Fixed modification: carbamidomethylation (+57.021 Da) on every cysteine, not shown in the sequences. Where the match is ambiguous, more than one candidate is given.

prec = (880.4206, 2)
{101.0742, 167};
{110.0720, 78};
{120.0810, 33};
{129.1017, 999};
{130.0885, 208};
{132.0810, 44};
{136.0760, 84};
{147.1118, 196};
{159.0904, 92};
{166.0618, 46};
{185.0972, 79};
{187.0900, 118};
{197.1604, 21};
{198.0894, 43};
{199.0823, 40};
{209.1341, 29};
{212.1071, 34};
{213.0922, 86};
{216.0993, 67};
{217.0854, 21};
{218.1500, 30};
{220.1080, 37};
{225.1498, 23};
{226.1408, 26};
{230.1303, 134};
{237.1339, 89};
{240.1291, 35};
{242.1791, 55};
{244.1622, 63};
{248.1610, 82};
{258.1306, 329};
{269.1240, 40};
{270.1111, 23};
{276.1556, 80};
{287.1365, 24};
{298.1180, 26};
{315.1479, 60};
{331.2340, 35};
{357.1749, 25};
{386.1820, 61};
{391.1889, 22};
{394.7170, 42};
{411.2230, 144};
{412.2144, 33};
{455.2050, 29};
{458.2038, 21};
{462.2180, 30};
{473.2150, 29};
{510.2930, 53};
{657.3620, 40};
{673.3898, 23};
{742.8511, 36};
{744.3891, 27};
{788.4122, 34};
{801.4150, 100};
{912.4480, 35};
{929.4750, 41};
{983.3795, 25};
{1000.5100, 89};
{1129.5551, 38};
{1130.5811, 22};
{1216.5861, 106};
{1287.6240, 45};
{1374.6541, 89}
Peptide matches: {"AWQSASEAQGSFVYTK": "99%"}
Error: +3.0 ppm
Share of listed intensity explained: 58%
Cleavages seen: 13 of 15
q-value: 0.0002
Precursor neutral mass: 1758.827 Da
Order not fixed by the main ion series: A1-Q3
Peak assignments:
{101.0742, 167} unassigned;
{110.0720, 78} unassigned;
{120.0810, 33} imm F;
{129.1017, 999} y1-18;
{130.0885, 208} y1-17;
{132.0810, 44} unassigned;
{136.0760, 84} imm Y;
{147.1118, 196} y1;
{159.0904, 92} imm W;
{166.0618, 46} unassigned;
{185.0972, 79} unassigned;
{187.0900, 118} unassigned;
{197.1604, 21} unassigned;
{198.0894, 43} unassigned;
{199.0823, 40} unassigned;
{209.1341, 29} unassigned;
{212.1071, 34} unassigned;
{213.0922, 86} unassigned;
{216.0993, 67} unassigned;
{217.0854, 21} unassigned;
{218.1500, 30} unassigned;
{220.1080, 37} unassigned;
{225.1498, 23} unassigned;
{226.1408, 26} unassigned;
{230.1303, 134} a2;
{237.1339, 89} unassigned;
{240.1291, 35} unassigned;
{242.1791, 55} unassigned;
{244.1622, 63} unassigned;
{248.1610, 82} y2;
{258.1306, 329} unassigned;
{269.1240, 40} int QSA-18;
{270.1111, 23} unassigned;
{276.1556, 80} unassigned;
{287.1365, 24} int QSA;
{298.1180, 26} unassigned;
{315.1479, 60} unassigned;
{331.2340, 35} unassigned;
{357.1749, 25} unassigned;
{386.1820, 61} b3;
{391.1889, 22} unassigned;
{394.7170, 42} unassigned;
{411.2230, 144} y3;
{412.2144, 33} unassigned;
{455.2050, 29} b4-18;
{458.2038, 21} unassigned;
{462.2180, 30} unassigned;
{473.2150, 29} b4;
{510.2930, 53} y4;
{657.3620, 40} y5;
{673.3898, 23} unassigned;
{742.8511, 36} y14-18^2+;
{744.3891, 27} y6;
{788.4122, 34} unassigned;
{801.4150, 100} y7;
{912.4480, 35} y8-17;
{929.4750, 41} y8;
{983.3795, 25} unassigned;
{1000.5100, 89} y9;
{1129.5551, 38} y10;
{1130.5811, 22} unassigned;
{1216.5861, 106} y11;
{1287.6240, 45} y12;
{1374.6541, 89} y13

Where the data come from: Protease used: trypsin. The spectra were recorded on Q Exactive HF-X.